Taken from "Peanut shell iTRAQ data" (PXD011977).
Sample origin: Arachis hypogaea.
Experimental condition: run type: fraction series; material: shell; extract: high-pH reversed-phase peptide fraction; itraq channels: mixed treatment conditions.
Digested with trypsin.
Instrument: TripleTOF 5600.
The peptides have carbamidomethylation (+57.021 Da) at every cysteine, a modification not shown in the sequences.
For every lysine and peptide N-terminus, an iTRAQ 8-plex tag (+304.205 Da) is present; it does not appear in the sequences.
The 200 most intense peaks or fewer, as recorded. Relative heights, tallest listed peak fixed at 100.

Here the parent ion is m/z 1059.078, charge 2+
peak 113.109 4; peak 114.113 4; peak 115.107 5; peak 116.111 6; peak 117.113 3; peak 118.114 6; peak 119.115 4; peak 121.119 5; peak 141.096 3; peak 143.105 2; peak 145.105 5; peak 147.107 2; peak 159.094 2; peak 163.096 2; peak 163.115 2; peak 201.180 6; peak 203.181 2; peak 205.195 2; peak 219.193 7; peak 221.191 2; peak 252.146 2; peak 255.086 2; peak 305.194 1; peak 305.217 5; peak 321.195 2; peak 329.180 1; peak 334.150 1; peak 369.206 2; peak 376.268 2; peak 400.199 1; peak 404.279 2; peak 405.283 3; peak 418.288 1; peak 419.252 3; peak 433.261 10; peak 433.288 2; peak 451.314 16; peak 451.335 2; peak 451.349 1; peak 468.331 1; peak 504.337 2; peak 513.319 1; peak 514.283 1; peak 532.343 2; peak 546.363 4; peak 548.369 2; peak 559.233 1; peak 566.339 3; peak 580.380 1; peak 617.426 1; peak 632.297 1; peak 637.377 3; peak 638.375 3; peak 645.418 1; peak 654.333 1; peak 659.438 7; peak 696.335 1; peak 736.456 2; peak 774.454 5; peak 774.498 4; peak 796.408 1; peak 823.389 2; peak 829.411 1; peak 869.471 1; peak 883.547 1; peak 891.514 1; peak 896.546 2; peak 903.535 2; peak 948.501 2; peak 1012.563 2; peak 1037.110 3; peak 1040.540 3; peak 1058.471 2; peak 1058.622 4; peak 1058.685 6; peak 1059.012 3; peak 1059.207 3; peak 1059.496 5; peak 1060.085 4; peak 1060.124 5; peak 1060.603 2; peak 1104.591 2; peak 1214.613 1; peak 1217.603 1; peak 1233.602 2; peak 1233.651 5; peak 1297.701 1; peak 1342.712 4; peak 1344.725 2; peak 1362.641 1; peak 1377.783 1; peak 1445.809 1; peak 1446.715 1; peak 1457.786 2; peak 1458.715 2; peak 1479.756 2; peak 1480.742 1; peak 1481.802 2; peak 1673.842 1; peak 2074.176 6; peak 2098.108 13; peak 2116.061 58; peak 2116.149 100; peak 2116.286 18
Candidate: QLLN(deam)ESNEFVADK as its M+1 isotope
Reliability: 45%
Competing matches: QLLNESN(deam)EFVADK as its M+1 isotope, probability 30%
Assignments (best match):
y(1) 451.314
b(1) 433.261
b(3) 659.438
reporter 116.111
reporter 118.114
reporter 115.107
b(4) 774.454
reporter 121.119
reporter 119.115
reporter 113.109
b(2) 546.363
reporter 114.113
y(3) iso1 638.375
reporter 117.113
y(3) 637.377
y(2) 566.339
a(1) 405.283
y(4) 736.456
y(6) 1012.563
b(7) 1104.591
b(10) 1479.756
b(8) 1233.602